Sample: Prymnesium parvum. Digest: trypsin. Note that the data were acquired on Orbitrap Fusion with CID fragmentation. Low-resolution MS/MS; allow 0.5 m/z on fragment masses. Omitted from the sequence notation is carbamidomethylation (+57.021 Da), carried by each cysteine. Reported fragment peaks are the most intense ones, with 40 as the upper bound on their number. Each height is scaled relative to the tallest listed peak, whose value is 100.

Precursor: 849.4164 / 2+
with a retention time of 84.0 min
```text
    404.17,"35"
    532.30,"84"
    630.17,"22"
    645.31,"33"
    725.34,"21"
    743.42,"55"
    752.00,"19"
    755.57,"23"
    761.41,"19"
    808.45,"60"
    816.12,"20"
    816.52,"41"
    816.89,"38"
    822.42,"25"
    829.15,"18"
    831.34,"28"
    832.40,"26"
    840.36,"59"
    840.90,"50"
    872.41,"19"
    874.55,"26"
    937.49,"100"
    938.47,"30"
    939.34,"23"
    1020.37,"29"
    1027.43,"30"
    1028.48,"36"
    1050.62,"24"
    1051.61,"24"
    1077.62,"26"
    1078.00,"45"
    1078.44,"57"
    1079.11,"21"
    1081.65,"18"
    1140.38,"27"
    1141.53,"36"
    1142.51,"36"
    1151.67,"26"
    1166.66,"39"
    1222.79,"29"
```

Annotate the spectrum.
ion	m/z
y3	404.17
y4	532.30
y5	645.31
y6	808.45
y7	937.49
y8	1050.62
y9	1151.67
y10	1222.79
y13++	755.57
b8	761.41
b11	1166.66
b7-H2O	630.17
b8-H2O	743.42
b9-H2O	872.41
p-H2O++	840.36
y7 iso1	938.47

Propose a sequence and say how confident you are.
STSAEATIEYLQQTR (almost certain)

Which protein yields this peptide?
Redoxin domain-containing protein (AB1Y20_017343, A0AB34JK80), residues 246 to 260.

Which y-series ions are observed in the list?
y3, y4, y5, y6, y7, y8, y9, y10 and y13.

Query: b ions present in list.
b8 and b11.

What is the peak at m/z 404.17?
Peak at m/z 404.17, assigned y3: the last 3 residues (QTR), charge 1+.